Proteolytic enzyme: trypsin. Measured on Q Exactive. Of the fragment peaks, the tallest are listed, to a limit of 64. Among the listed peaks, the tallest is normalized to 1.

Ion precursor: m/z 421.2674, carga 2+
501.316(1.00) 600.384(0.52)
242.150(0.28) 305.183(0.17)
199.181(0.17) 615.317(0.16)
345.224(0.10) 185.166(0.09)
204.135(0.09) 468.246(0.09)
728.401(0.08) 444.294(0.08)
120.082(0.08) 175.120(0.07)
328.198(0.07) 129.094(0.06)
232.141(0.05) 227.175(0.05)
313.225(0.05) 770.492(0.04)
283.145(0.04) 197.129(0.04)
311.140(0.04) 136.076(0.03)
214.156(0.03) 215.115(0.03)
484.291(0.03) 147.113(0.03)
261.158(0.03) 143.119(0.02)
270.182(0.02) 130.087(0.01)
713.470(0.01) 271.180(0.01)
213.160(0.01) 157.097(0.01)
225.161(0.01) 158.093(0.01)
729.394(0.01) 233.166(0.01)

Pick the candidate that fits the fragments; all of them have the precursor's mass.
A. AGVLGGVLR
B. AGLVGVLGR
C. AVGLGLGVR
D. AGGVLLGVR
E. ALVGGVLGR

Best fit: B

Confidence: 0.99
Marked peaks:
157.10  internal VG
158.09  y1-17
175.12  y1
185.17  internal LV-28
213.16  internal LV
214.16  a3
215.12  y2-17
232.14  y2
242.15  b3
270.18  internal GLV
328.20  y3-17
345.22  y3
444.29  y4
484.29  y5-17
501.32  y5
600.38  y6
713.47  y7
770.49  y8